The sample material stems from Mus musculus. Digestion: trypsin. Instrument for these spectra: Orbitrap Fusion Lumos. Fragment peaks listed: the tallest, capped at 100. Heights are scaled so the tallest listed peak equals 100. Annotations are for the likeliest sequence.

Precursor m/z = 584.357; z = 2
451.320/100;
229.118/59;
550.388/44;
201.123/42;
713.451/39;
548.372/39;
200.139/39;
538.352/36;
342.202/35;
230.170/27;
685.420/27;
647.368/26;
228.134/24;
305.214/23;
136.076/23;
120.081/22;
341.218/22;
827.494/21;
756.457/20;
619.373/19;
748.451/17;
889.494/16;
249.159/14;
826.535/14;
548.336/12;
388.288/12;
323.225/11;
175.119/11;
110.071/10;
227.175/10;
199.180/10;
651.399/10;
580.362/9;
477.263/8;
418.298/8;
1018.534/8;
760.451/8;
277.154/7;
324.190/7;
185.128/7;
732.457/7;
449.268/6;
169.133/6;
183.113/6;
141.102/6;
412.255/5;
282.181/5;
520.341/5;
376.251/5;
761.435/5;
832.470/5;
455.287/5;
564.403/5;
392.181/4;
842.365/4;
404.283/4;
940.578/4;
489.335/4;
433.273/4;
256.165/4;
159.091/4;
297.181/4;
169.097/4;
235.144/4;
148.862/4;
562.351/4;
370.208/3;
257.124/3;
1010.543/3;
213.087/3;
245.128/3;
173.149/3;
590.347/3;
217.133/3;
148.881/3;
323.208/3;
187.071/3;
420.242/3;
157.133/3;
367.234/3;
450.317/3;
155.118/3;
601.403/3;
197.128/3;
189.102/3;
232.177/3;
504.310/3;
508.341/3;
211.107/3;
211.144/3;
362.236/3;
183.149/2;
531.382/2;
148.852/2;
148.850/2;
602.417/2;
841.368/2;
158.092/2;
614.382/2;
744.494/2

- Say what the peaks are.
  451.320	y1 +K(+304.21)
538.352	y2 +S
685.420	y3 +F
756.457	y4 +A
827.494	y5 +A
940.578	y6 +L
228.134	b2 +NL
341.218	b3 +L
412.255	b4 +A
520.341	y2-H2O
211.107	b2-NH3
323.208	b3-H2O
324.190	b3-NH3
200.139	a2
256.165	internal LAA
120.081	imm. F
305.214	tag ion

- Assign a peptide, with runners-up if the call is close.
  NLLAAFSK(+304.21)
How sure: secure

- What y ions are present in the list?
  y1, y2, y3, y4, y5 and y6.

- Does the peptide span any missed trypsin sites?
  None.

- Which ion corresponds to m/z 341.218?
  m/z 341.218, ion b3, the first 3 residues (NLL), charge 1+.